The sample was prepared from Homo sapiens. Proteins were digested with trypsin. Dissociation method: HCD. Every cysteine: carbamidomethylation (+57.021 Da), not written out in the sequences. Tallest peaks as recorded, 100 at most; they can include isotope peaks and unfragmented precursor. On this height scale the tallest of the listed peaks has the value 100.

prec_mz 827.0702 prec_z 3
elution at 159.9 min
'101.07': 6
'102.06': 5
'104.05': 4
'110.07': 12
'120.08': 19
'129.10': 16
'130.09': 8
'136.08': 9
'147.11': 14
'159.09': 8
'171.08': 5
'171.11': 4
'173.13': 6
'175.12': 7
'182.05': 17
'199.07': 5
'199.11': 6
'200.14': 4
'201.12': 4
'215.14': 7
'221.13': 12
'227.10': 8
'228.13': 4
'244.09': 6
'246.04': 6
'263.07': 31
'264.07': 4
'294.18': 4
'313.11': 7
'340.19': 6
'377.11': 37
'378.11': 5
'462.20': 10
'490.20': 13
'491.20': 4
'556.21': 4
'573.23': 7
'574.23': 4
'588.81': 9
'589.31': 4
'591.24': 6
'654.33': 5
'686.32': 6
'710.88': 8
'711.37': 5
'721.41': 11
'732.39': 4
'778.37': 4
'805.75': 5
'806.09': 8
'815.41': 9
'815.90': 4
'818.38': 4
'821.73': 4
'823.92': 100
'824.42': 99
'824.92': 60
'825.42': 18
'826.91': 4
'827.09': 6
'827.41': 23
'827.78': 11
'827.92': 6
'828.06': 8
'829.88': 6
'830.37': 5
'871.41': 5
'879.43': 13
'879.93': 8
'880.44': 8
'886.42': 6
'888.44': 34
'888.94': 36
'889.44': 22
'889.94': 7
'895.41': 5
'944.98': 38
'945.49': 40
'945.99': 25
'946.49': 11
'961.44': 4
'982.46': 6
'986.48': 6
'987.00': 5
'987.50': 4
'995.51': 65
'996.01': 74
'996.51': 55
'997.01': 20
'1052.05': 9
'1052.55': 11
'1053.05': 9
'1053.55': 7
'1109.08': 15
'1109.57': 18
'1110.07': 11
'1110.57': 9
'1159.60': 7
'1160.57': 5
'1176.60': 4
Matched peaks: 102.06: imm E; 104.05: imm M; 136.08: imm Y; 175.12: y1; 199.07: b2-CH4SO; 199.11: int EP-CO; 200.14: int NL-CO; 215.14: int LT; 227.10: int EP; 228.13: int NL; 263.07: b2; 264.07: b2 isotope; 313.11: b3-CH4SO; 340.19: int LEP; 377.11: b3; 378.11: b3 isotope; 462.20: a4; 490.20: b4; 491.20: b4 isotope; 573.23: b5-H2O; 574.23: b5-NH3; 588.81: y10 2+; 589.31: y10 2+ isotope; 591.24: b5; 654.33: y11 2+; 686.32: b6-H2O; 710.88: y12 2+; 721.41: y5; 815.41: y14-NH3 2+; 815.90: y14-NH3 2+ isotope; 823.92: y14 2+; 824.42: y14 2+ isotope; 824.92: y14 2+ 2nd isotope; 825.42: y14 2+ 3rd isotope; 879.43: y15-H2O 2+; 879.93: y15-H2O 2+ isotope; 880.44: y15-H2O 2+ 2nd isotope; 888.44: y15 2+; 888.94: y15 2+ isotope; 889.44: y15 2+ 2nd isotope; 889.94: y15 2+ 3rd isotope; 944.98: y16 2+; 945.49: y16 2+ isotope; 945.99: y16 2+ 2nd isotope; 946.49: y16 2+ 3rd isotope; 987.00: y17-NH3 2+; 987.50: y17-NH3 2+ isotope; 995.51: y17 2+; 996.01: y17 2+ isotope; 996.51: y17 2+ 2nd isotope; 997.01: y17 2+ 3rd isotope; 1052.05: y18 2+; 1052.55: y18 2+ isotope; 1053.05: y18 2+ 2nd isotope; 1053.55: y18 2+ 3rd isotope; 1109.08: y19 2+; 1109.57: y19 2+ isotope; 1110.07: y19 2+ 2nd isotope; 1110.57: y19 2+ 3rd isotope; 1159.60: y10-NH3; 1176.60: y10
Rank 1: DM(+15.99)NLTLEPEIMPAATDNRYIR - very strong
PTMs: oxidation on M2 | Precursor mass error: +0.2 ppm | Explained intensity: 79% | Backbone bonds with an ion: 11 of 20 | Protein: Aminoacylase-1 (ACY1, Q03154) | Location: 333-353 | Organism: Homo sapiens